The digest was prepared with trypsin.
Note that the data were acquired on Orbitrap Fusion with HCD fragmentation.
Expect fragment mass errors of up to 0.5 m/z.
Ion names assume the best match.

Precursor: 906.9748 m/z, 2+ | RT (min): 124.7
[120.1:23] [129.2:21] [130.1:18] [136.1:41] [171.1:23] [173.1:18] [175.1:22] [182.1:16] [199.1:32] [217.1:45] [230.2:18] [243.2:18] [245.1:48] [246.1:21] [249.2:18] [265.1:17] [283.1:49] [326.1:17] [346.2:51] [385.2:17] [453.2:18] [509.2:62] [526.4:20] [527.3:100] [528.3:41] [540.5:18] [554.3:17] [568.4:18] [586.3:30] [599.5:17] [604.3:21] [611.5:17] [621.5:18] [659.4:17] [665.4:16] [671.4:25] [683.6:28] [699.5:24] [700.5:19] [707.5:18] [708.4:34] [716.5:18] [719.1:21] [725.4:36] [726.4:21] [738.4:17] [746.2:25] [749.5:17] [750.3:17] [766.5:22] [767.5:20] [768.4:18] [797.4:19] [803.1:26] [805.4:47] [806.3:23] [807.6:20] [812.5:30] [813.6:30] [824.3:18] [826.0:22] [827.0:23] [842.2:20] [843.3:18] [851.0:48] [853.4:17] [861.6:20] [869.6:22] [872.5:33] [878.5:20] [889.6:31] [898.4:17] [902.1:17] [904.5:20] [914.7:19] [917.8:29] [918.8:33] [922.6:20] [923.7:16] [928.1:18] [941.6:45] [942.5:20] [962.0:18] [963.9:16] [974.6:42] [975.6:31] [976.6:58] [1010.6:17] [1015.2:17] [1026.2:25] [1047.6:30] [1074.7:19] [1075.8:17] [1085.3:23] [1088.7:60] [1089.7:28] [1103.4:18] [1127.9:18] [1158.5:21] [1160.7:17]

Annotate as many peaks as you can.
120.1  Imm-F
136.1  Imm-Y
182.1  y(1)
230.2  b(2)
265.1  y(2)-H2O
283.1  y(2)
326.1  b(3)-NH3
527.3  y(4)
528.3  y(4) isotope
568.4  b(5)-H2O
586.3  b(5)
671.4  a(6)
699.5  b(6)
725.4  y(6)
726.4  y(6) isotope
812.5  b(7)
872.5  y(7)
941.6  b(8)
942.5  b(8) isotope
1088.7  b(9)
1089.7  b(9) isotope

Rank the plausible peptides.
#1 TKLNELLEFPTPFTY - 0.99

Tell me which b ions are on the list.
b2, b5, b6, b7, b8 and b9.

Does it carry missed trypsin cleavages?
missed=1; after K2.